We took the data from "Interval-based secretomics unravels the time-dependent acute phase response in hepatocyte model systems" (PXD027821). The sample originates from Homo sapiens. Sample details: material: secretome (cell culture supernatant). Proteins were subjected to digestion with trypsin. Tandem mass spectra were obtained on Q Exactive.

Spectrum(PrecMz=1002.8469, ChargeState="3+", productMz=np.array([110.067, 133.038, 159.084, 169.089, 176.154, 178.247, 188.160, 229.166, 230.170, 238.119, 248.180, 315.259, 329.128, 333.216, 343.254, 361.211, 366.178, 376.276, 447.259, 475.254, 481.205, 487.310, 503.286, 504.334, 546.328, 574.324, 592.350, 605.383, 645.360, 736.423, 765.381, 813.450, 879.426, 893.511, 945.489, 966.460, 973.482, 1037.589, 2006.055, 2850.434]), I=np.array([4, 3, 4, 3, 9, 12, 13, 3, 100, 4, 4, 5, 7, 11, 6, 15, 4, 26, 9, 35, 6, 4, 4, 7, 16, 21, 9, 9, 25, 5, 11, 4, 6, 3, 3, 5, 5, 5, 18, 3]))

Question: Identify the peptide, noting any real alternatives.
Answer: [TMT6plex]-MNVAPAC[Carbamidomethyl]LPERDWAESTLMTQK[TMT6plex]
Certainty: 99%

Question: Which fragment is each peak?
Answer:
  230.170 tag ion
  475.254 b2
  376.276 y1
  645.360 b4
  574.324 b3
  546.328 a3
  361.211 b1
  333.216 a1
  605.383 y3
  447.259 a2
  504.334 y2
  329.128 int PAC[Carbamidomethyl]
  973.482 b7
  736.423 y4
  1037.589 y7
  487.310 y2-NH3
  813.450 b6
  945.489 a7